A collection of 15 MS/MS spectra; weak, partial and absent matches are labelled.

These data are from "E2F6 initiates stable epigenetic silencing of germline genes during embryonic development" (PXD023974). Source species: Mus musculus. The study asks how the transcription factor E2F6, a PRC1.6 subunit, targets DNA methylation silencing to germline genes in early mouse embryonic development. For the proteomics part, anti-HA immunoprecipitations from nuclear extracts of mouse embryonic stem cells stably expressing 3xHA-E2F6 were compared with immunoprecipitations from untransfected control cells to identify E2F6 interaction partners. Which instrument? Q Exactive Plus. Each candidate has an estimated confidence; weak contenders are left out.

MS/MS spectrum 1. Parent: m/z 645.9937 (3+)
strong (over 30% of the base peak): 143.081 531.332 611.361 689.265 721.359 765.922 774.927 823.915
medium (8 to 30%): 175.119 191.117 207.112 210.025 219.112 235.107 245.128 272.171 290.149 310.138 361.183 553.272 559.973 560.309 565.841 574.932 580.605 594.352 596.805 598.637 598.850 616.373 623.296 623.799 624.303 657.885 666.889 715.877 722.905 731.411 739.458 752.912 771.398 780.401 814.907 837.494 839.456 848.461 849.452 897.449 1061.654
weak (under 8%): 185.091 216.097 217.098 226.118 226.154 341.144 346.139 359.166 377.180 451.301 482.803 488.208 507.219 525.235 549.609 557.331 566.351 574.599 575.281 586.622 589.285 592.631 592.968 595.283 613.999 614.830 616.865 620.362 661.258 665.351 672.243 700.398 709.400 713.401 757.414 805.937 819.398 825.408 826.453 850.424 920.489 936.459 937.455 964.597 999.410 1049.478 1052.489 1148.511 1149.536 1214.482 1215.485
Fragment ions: {"175.119": "y1", "272.171": "y2", "611.361": "y5", "739.458": "y6", "964.597": "y8", "482.803": "y8^2", "1061.654": "y9", "531.332": "y9^2", "614.830": "y10^2", "665.351": "y11^2", "715.877": "y12^2", "780.401": "y13^2", "823.915": "y14^2", "549.609": "y14^3", "897.449": "y15^2", "598.637": "y15^3", "143.081": "b2", "290.149": "b3", "377.180": "b4", "565.841": "y10-H3PO4^2", "666.889": "y12-H3PO4^2", "731.411": "y13-H3PO4^2", "771.398": "y13-H2O^2", "774.927": "y14-H3PO4^2", "814.907": "y14-H2O^2", "848.461": "y15-H3PO4^2", "359.166": "b4-H2O", "488.208": "b5-H2O", "191.117": "internal AF-CO", "207.112": "internal FS-CO", "217.098": "internal FS-H2O", "219.112": "internal AF", "226.154": "internal PK", "235.107": "internal FS", "451.301": "internal PPKK", "566.351": "y10-H3PO4^2 isotope"}
Shortlist: {"AAFSETTS(ph)PPKKPNKPR": "almost certain"}
Molecular formula: C82H135N24O28P
Calculated mass: 1934.9615 Da
Intensity explained: 51%
Order not shown by the fragments: P10-K11, P13-K15

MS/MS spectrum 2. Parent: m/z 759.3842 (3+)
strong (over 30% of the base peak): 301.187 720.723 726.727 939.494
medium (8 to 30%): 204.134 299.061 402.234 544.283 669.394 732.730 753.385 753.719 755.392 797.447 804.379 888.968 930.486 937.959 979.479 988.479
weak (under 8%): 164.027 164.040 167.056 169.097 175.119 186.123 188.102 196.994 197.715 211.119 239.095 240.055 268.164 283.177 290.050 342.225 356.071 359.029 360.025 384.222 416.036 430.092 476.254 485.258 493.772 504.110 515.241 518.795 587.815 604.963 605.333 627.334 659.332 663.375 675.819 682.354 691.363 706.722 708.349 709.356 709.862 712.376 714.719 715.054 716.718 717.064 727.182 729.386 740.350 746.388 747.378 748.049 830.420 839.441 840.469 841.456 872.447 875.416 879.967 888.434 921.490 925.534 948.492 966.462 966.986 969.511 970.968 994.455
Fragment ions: {"204.134": "y2", "301.187": "y3", "402.234": "y4", "669.394": "y7", "797.447": "y9", "544.283": "b6", "712.376": "b8", "840.469": "b9", "969.511": "b10", "485.258": "b10^2", "740.350": "b14^2", "804.379": "b16^2", "937.959": "b19^2", "988.479": "b20^2", "186.123": "y2-H2O", "283.177": "y3-H2O", "384.222": "y4-H2O", "518.795": "y11-NH3^2", "605.333": "y13-H3PO4^2", "211.119": "b2-NH3", "476.254": "b10-H2O^2", "691.363": "b14-H3PO4^2", "755.392": "b16-H3PO4^2", "839.441": "b18-H3PO4^2", "888.968": "b19-H3PO4^2", "939.494": "b20-H3PO4^2", "979.479": "b20-H2O^2", "726.727": "parent-H3PO4^3", "753.385": "parent-H2O^3", "169.097": "internal AP", "268.164": "internal PAV", "753.719": "parent-H2O^3 isotope"}
Shortlist: {"ARGTSAPAKESS(ph)QKGAPAVTPGK": "about even", "ARGTSAPAKES(ph)SQKGAPAVTPGK": "about even"}

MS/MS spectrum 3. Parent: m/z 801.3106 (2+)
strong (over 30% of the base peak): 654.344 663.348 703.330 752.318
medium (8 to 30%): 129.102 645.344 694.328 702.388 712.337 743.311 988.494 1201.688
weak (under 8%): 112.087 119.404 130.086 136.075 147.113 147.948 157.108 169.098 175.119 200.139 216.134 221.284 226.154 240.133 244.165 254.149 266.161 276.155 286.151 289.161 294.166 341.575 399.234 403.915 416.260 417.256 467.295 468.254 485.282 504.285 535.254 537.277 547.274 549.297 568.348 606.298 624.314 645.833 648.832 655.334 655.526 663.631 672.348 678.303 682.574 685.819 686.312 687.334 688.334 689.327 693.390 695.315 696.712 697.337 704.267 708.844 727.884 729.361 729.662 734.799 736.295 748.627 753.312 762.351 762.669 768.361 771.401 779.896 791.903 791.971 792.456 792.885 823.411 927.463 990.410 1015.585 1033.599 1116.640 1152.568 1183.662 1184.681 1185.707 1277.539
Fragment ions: {"175.119": "y1", "289.161": "y2", "417.256": "y3", "504.285": "y4", "702.388": "y6", "286.151": "b2", "399.234": "b3", "157.108": "y1-H2O", "468.254": "b4-H3PO4", "752.318": "parent-H3PO4^2", "112.087": "imm(R-NH3)"}
Shortlist: {"REIS(ph)S(ph)S(ph)PTSKNR": "highly likely"}
Molecular formula: C54H99N20O30P3
Calculated mass: 1600.6049 Da
Intensity explained: 16%
Order not shown by the fragments: R1-E2, P7-T8

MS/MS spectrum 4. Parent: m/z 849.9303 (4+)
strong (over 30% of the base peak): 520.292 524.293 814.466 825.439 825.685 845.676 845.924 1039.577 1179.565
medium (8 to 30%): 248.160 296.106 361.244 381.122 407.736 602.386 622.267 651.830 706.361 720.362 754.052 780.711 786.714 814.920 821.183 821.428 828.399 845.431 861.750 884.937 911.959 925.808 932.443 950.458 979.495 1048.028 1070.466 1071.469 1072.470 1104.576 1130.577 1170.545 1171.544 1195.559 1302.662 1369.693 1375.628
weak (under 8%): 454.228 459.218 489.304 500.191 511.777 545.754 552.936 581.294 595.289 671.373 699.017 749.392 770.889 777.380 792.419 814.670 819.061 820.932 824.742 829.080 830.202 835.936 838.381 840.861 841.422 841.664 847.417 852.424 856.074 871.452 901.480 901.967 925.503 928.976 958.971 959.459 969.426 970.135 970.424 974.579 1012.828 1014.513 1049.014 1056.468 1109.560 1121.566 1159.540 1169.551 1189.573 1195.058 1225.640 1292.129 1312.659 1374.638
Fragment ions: {"248.160": "y2", "361.244": "y3", "489.304": "y4", "602.386": "y5", "814.466": "y7", "407.736": "y7^2", "1039.577": "y9", "520.292": "y9^2", "1225.640": "y11", "1312.659": "y12", "1369.693": "y13", "749.392": "y14^2", "814.920": "y15^2", "871.452": "y16^2", "928.976": "y17^2", "979.495": "y18^2", "1048.028": "y19^2", "699.017": "y19^3", "1104.576": "y20^2", "925.808": "y25^3", "622.267": "b5", "847.417": "b7", "545.754": "b9^2", "1189.573": "b10", "595.289": "b10^2", "1302.662": "b11", "651.830": "b11^2", "720.362": "b12^2", "770.889": "b13^2", "828.399": "b14^2", "884.937": "b15^2", "950.458": "b16^2", "1014.513": "b17^2", "1179.565": "b21^2", "786.714": "b21^3", "819.061": "b22^3", "1292.129": "b23^2", "861.750": "b23^3", "932.443": "b25^3", "970.135": "b26^3", "1012.828": "b27^3", "925.503": "y8-NH3", "511.777": "y9-NH3^2", "524.293": "b5-H3PO4", "671.373": "b12-H3PO4^2", "901.480": "b16-H3PO4^2", "1130.577": "b21-H3PO4^2", "825.439": "parent-H3PO4^4", "845.431": "parent-H2O^4", "845.676": "parent-NH3^4", "454.228": "internal QPDL", "825.685": "parent-H3PO4^4 isotope", "845.924": "parent-NH3^4 isotope", "901.967": "b16-H3PO4^2 isotope"}
Shortlist: {"ALRNS(ph)PKNEVLHTDIMKGSGEPQPDLQLTK": "almost certain"}
Molecular formula: C142H239N42O50PS
Calculated mass: 3395.6909 Da
Intensity explained: 73%
Order not shown by the fragments: A1-S5, P6-K7, N8-E9, G20-E21, P24-D25, T29-K30

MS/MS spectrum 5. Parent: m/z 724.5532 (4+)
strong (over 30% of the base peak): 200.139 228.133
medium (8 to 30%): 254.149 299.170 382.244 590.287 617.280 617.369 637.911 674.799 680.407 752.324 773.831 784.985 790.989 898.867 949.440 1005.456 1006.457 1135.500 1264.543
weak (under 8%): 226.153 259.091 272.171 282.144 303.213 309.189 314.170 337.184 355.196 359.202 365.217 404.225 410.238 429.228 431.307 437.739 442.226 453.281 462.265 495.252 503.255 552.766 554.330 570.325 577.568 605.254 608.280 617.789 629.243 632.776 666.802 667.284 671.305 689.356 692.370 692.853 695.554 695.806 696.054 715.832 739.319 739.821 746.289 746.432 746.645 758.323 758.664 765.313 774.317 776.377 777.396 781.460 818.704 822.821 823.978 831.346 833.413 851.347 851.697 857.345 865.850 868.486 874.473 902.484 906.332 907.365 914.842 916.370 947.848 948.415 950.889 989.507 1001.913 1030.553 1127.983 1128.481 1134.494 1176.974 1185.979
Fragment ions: {"303.213": "y2", "431.307": "y3", "617.369": "y5", "309.189": "y5^2", "874.473": "y7", "437.739": "y7^2", "989.507": "y8", "495.252": "y8^2", "552.766": "y9^2", "674.799": "y11^2", "739.319": "y12^2", "822.821": "y13^2", "228.133": "b2", "299.170": "b3", "680.407": "b7", "781.460": "b8", "868.486": "b9", "429.228": "y7-NH3^2", "608.280": "y10-H2O^2", "773.831": "y13-H3PO4^2", "831.346": "y14-H3PO4^2", "914.842": "y15-H3PO4^2", "1185.979": "y21-H3PO4^2", "282.144": "b3-NH3", "410.238": "b4-NH3", "254.149": "b5-NH3^2", "200.139": "a2", "226.153": "internal KP", "355.196": "internal PGVT", "382.244": "internal KPGV", "442.226": "internal PGVTS", "739.821": "y12^2 isotope"}
Shortlist: {"NLAKPGVTSTS(ph)DS(ph)EDEDDQEGEKKR": "more likely than not", "NLAKPGVTS(ph)TSDS(ph)EDEDDQEGEKKR": "less likely", "NLAKPGVTST(ph)SDS(ph)EDEDDQEGEKKR": "less likely"}

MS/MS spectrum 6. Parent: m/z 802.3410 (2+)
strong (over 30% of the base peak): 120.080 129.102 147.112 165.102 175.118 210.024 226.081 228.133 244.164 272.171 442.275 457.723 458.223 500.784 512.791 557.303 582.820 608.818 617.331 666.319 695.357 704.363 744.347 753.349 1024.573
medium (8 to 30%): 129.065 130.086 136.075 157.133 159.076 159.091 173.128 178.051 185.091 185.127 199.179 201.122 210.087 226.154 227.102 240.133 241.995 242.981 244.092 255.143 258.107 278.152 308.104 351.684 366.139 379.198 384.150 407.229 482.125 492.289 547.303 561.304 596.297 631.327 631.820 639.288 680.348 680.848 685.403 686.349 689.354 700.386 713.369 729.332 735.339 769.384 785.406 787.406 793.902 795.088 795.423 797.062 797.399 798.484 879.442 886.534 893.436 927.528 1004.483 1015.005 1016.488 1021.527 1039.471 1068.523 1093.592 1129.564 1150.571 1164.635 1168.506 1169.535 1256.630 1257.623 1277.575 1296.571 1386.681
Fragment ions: {"175.118": "y1", "272.171": "y2", "442.275": "y4", "557.303": "y5", "685.403": "y6", "798.484": "y7", "927.528": "y8", "1024.573": "y9", "512.791": "y9^2", "596.297": "y10^2", "631.820": "y11^2", "255.143": "y2-NH3", "1093.592": "y10-H3PO4", "547.303": "y10-H3PO4^2", "1164.635": "y11-H3PO4", "582.820": "y11-H3PO4^2", "244.092": "b3-H3PO4", "482.125": "b5-H3PO4", "753.349": "parent-H3PO4^2"}
Shortlist: {"SSS(ph)AS(ph)PELKDGLPR": "more likely than not", "S(ph)SSAS(ph)PELKDGLPR": "less likely", "SS(ph)SAS(ph)PELKDGLPR": "less likely"}

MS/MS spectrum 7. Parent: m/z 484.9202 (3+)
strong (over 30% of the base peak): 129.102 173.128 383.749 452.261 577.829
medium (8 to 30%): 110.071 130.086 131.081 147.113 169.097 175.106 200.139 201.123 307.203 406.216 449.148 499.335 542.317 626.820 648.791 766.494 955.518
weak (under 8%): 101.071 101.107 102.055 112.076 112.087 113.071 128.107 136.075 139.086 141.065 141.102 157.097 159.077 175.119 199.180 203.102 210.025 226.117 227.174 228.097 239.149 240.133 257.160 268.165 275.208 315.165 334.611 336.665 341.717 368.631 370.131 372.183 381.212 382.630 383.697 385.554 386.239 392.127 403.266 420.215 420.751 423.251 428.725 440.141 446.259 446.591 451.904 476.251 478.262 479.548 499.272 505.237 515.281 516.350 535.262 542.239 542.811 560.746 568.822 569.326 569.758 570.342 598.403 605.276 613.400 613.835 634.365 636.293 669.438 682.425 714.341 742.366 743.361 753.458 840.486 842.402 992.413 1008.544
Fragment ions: {"147.113": "y1", "275.208": "y2", "403.266": "y3", "516.350": "y4", "613.400": "y5", "307.203": "y5^2", "626.820": "y11^2", "201.123": "b2", "515.281": "b5", "129.102": "y1-H2O", "130.086": "y1-NH3", "386.239": "y3-NH3", "682.425": "y6-H3PO4", "341.717": "y6-H3PO4^2", "753.458": "y7-H3PO4", "840.486": "y8-H3PO4", "420.751": "y8-H3PO4^2", "955.518": "y9-H3PO4", "478.262": "y9-H3PO4^2", "542.317": "y10-H3PO4^2", "577.829": "y11-H3PO4^2", "634.365": "y12-H3PO4^2", "742.366": "b8-H3PO4", "420.215": "b9-H3PO4^2", "173.128": "a2", "452.261": "parent-H3PO4^3", "131.081": "internal SA-CO", "141.065": "internal SA-H2O", "159.077": "internal SA", "200.139": "internal AK", "257.160": "internal QK", "315.165": "internal AKD", "101.071": "imm(Q)", "101.107": "imm(K)", "542.811": "y10-H3PO4^2 isotope"}
Shortlist: {"SLAKDSAS(ph)PIQKK": "almost certain"}
Molecular formula: C59H106N17O23P
Calculated mass: 1451.7385 Da
Intensity explained: 57%
Order not shown by the fragments: S1-L2, A3-D5, S6-S8

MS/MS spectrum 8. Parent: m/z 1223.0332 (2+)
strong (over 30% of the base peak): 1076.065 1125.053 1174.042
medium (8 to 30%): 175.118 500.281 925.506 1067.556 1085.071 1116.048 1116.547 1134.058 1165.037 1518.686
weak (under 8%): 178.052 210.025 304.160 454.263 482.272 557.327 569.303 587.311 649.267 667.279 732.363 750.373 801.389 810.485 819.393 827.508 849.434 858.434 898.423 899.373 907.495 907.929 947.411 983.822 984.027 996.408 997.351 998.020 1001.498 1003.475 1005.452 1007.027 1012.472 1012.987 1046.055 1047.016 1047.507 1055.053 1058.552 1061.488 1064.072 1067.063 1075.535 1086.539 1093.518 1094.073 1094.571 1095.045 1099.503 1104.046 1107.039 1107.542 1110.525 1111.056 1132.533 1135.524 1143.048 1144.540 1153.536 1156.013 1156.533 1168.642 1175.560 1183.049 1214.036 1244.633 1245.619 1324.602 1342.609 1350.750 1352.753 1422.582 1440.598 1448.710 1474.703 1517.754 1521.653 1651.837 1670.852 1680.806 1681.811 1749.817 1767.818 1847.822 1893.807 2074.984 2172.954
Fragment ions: {"175.118": "y1", "304.160": "y2", "500.281": "y4", "667.279": "y5", "997.351": "y7", "996.408": "y15^2", "454.263": "b4", "810.485": "b7", "925.506": "b8", "1168.642": "b10", "1448.710": "b12", "482.272": "y4-H2O", "569.303": "y5-H3PO4", "649.267": "y5-H2O", "732.363": "y6-H3PO4", "899.373": "y7-H3PO4", "1422.582": "y11-H3PO4", "1893.807": "y15-H3PO4", "947.411": "y15-H3PO4^2", "907.495": "b8-H2O", "1350.750": "b12-H3PO4", "1517.754": "b13-H3PO4", "1680.806": "b14-H3PO4", "1847.822": "b15-H3PO4", "2172.954": "b18-H3PO4", "1174.042": "parent-H3PO4^2", "1214.036": "parent-H2O^2", "1681.811": "b14-H3PO4 isotope"}
Shortlist: {"KPIDSLRDSRS(ph)LS(ph)YS(ph)PVER": "about even", "KPIDSLRDS(ph)RSLS(ph)YS(ph)PVER": "less likely", "KPIDS(ph)LRDSRSLS(ph)YS(ph)PVER": "less likely"}

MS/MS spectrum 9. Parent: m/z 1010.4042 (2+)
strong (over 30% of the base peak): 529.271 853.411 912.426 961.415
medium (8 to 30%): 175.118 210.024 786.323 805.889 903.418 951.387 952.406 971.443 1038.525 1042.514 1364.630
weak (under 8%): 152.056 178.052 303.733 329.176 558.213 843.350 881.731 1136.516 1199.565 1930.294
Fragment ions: none
Shortlist: unassigned

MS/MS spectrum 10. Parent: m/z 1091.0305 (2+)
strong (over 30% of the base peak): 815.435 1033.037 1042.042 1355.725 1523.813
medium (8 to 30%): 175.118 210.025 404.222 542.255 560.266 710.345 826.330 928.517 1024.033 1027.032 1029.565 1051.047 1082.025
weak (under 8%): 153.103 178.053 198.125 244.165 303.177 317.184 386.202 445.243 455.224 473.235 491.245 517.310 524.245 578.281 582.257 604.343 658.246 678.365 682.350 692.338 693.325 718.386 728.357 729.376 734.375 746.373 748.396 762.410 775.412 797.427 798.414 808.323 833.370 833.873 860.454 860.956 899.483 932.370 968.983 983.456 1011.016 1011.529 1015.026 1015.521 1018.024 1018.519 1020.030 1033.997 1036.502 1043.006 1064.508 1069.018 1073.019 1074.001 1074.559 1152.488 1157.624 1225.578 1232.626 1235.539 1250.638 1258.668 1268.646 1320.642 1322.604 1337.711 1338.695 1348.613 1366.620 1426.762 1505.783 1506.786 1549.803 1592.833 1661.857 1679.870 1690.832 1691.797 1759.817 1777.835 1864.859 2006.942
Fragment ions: {"175.118": "y1", "303.177": "y2", "517.310": "y4", "604.343": "y5", "718.386": "y6", "815.435": "y7", "928.517": "y8", "1029.565": "y9", "1157.624": "y10", "1258.668": "y11", "1355.725": "y12", "678.365": "y12^2", "1426.762": "y13", "1523.813": "y14", "762.410": "y14^2", "1864.859": "y17", "983.456": "y18^2", "317.184": "b3", "491.245": "b5", "658.246": "b6", "826.330": "b8", "1152.488": "b11", "1366.620": "b13", "1777.835": "b17", "2006.942": "b19", "797.427": "y7-H2O", "798.414": "y7-NH3", "1337.711": "y12-H2O", "1338.695": "y12-NH3", "1506.786": "y14-NH3", "1592.833": "y15-H3PO4", "198.125": "b2-H2O", "386.202": "b4-H2O", "473.235": "b5-H2O", "560.266": "b6-H3PO4", "728.357": "b8-H3PO4", "808.323": "b8-H2O", "1235.539": "b12-H2O", "578.281": "b12-H3PO4^2", "1268.646": "b13-H3PO4", "1348.613": "b13-H2O", "1679.870": "b17-H3PO4", "1759.817": "b17-H2O", "1042.042": "parent-H3PO4^2", "1082.025": "parent-H2O^2"}
Shortlist: {"KSTSSS(ph)PAPTQTLPNSITQR": "highly likely"}
Molecular formula: C87H150N27O36P
Calculated mass: 2180.0474 Da
Intensity explained: 55%
Order not shown by the fragments: K1-S2

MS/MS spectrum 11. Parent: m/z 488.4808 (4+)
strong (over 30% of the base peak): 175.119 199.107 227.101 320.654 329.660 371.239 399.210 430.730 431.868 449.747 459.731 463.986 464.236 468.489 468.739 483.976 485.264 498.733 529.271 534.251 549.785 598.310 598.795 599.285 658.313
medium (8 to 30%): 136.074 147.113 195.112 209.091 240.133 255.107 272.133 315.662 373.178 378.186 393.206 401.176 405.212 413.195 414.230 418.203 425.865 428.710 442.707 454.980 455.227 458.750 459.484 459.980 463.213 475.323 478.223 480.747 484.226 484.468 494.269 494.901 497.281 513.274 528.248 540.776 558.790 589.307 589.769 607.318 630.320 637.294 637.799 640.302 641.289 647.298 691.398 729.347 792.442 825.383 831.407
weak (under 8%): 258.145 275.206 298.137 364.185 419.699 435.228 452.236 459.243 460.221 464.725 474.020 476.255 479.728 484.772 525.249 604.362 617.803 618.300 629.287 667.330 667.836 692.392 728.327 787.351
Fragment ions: {"175.119": "y1", "371.239": "y3", "419.699": "y7^2", "463.213": "y8^2", "498.733": "y9^2", "534.251": "y10^2", "647.298": "y12^2", "431.868": "y12^3", "272.133": "b2", "401.176": "b3", "529.271": "b4", "658.313": "b5", "329.660": "b5^2", "378.186": "b6^2", "442.707": "b7^2", "478.223": "b8^2", "497.281": "y5-H3PO4", "414.230": "y8-H3PO4^2", "449.747": "y9-H3PO4^2", "485.264": "y10-H3PO4^2", "525.249": "y10-H2O^2", "549.785": "y11-H3PO4^2", "589.769": "y11-H2O^2", "598.310": "y12-H3PO4^2", "255.107": "b2-NH3", "640.302": "b5-H2O", "641.289": "b5-NH3", "320.654": "b5-H2O^2", "373.178": "a3", "630.320": "a5", "463.986": "parent-H3PO4^4", "483.976": "parent-H2O^4", "484.226": "parent-NH3^4", "199.107": "internal EP-CO", "209.091": "internal EP-H2O", "227.101": "internal EP", "240.133": "internal EK-H2O", "258.145": "internal EK", "298.137": "internal PEA", "464.236": "parent-H3PO4^4 isotope", "484.468": "parent-NH3^4 isotope"}
Shortlist: {"DREKEPEAASSRGS(ph)PVR": "highly likely", "DREKEPEAASS(ph)RGSPVR": "less likely"}
Molecular formula: C75H128N27O32P
Calculated mass: 1949.8956 Da
Intensity explained: 63%
Order not shown by the fragments: D1-R2, S11-S14, P15-V16

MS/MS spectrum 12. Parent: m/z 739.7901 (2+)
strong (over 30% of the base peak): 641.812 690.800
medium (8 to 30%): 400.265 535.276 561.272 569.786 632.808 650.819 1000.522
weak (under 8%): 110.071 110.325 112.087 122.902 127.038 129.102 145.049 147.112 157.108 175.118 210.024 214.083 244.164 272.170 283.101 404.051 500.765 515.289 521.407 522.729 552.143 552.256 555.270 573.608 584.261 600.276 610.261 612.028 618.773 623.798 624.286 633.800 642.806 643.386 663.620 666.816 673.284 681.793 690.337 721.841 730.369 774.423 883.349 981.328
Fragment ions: {"175.118": "y1", "272.170": "y2", "400.265": "y3", "515.289": "y4", "643.386": "y5", "774.423": "y6", "1000.522": "y8", "500.765": "y8^2", "584.261": "y9^2", "157.108": "y1-H2O", "535.276": "y9-H3PO4^2", "618.773": "y10-H3PO4^2", "214.083": "b3-H3PO4", "981.328": "b9-H3PO4", "690.800": "parent-H3PO4^2", "112.087": "imm(R-NH3)"}
Shortlist: {"SGS(ph)S(ph)PEMKDKPR": "highly likely"}
Molecular formula: C53H93N17O26P2S
Calculated mass: 1477.5674 Da
Intensity explained: 35%
Order not shown by the fragments: S1-S3, P5-E6

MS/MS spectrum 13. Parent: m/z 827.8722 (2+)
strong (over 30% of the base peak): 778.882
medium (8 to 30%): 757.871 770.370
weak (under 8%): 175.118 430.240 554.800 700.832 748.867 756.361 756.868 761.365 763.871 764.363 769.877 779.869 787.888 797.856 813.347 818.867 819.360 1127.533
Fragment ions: none
Shortlist: no peptide assigned

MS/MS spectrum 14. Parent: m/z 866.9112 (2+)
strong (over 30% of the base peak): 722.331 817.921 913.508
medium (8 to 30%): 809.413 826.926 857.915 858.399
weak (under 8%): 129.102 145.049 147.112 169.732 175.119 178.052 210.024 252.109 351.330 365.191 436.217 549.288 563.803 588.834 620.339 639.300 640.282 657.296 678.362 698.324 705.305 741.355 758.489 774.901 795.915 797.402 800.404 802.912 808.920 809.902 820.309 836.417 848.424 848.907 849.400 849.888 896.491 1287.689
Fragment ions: {"175.119": "y1", "436.217": "y4", "549.288": "y5", "620.339": "y6", "913.508": "y9", "741.355": "y14^2", "809.902": "y15^2", "252.109": "b2", "639.300": "b6", "820.309": "b7", "896.491": "y9-NH3", "722.331": "b7-H3PO4", "640.282": "b12-H2O^2", "817.921": "parent-H3PO4^2", "857.915": "parent-H2O^2", "858.399": "parent-NH3^2"}
Shortlist: {"NHSGSRT(ph)PPVALSSSR": "highly likely"}
Molecular formula: C67H114N25O27P
Calculated mass: 1731.8054 Da
Intensity explained: 71%
Order not shown by the fragments: S3-R6, P8-V10

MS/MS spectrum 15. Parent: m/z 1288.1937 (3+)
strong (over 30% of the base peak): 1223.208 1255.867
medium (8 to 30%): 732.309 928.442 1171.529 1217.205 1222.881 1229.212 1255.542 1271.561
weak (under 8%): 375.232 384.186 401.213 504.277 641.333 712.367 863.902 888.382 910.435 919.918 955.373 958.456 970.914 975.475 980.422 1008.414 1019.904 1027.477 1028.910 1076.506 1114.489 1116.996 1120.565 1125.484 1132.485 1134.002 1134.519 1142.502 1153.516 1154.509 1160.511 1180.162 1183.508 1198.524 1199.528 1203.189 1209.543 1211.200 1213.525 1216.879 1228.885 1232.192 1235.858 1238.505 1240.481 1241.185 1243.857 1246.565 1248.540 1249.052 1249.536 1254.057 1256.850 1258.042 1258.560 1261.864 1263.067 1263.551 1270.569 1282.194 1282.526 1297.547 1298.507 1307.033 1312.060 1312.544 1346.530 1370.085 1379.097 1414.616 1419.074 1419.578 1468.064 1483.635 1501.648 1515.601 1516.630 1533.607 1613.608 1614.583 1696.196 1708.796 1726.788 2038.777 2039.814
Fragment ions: {"375.232": "y3", "504.277": "y4", "641.333": "y5", "712.367": "y6", "928.442": "y8", "1171.529": "y10", "1414.616": "y12", "1501.648": "y13", "1726.788": "y15", "863.902": "y15^2", "1312.060": "y22^2", "958.456": "b8", "1240.481": "b10", "1613.608": "b13", "1346.530": "b22^2", "1468.064": "b24^2", "910.435": "y8-H2O", "1153.516": "y10-H2O", "1154.509": "y10-NH3", "1483.635": "y13-H2O", "1708.796": "y15-H2O", "919.918": "y16-NH3^2", "1076.506": "y19-H3PO4^2", "1116.996": "y19-NH3^2", "1134.002": "y20-H3PO4^2", "1198.524": "y21-H3PO4^2", "1238.505": "y21-H2O^2", "1263.067": "y22-H3PO4^2", "1027.477": "b9-H3PO4", "1142.502": "b10-H3PO4", "1271.561": "b11-H3PO4", "1515.601": "b13-H3PO4", "955.373": "b16-H3PO4^2", "2038.777": "b17-H3PO4", "1019.904": "b17-H3PO4^2", "1132.485": "b19-H3PO4^2", "1297.547": "b22-H3PO4^2", "1419.074": "b24-H3PO4^2", "1255.542": "parent-H3PO4^3", "1282.194": "parent-H2O^3", "1282.526": "parent-NH3^3", "1134.519": "y20-H3PO4^2 isotope", "1255.867": "parent-H3PO4^3 isotope", "1263.551": "y22-H3PO4^2 isotope", "1312.544": "y22^2 isotope", "1419.578": "b24-H3PO4^2 isotope", "1516.630": "b13-H3PO4 isotope", "2039.814": "b17-H3PO4 isotope"}
Shortlist: {"VQSQEETRS(ph)DEEDRAS(ph)EPKSQDQDSEAHELSR": "about even", "VQS(ph)QEETRSDEEDRAS(ph)EPKSQDQDSEAHELSR": "less likely", "VQSQEET(ph)RSDEEDRAS(ph)EPKSQDQDSEAHELSR": "less likely"}